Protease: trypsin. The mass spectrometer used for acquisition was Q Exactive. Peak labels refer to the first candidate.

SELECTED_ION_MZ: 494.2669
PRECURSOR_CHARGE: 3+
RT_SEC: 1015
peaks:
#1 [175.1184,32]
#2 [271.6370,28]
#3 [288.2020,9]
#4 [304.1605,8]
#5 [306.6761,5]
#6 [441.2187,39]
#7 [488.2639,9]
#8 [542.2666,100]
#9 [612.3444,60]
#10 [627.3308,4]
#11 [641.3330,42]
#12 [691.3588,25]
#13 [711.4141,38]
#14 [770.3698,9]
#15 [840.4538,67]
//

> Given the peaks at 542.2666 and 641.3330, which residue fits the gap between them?
For a gap of 99.0664, the match is valine (V), with residue mass 99.0684.

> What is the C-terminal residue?
It is arginine (R).

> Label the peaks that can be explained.
175.1184 is y1 | 271.6370 is y4++ | 304.1605 is y2 | 306.6761 is b5++ | 441.2187 is y3 | 488.2639 is precursor-H2O+++ | 542.2666 is y4 | 612.3444 is b5 | 627.3308 is y10++ | 641.3330 is y5 | 691.3588 is y11++ | 711.4141 is b6 | 770.3698 is y6 | 840.4538 is b7

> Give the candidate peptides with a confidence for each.
VQRVEVEVTHER
Probability: 99%

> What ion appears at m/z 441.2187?
Ion: y3. m/z: 441.2187. Corresponds to the last 3 residues (HER), charge 1+.

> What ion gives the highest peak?
The peak at m/z 542.2666 is assigned to y4, which represents the last 4 residues (THER), charge 1+.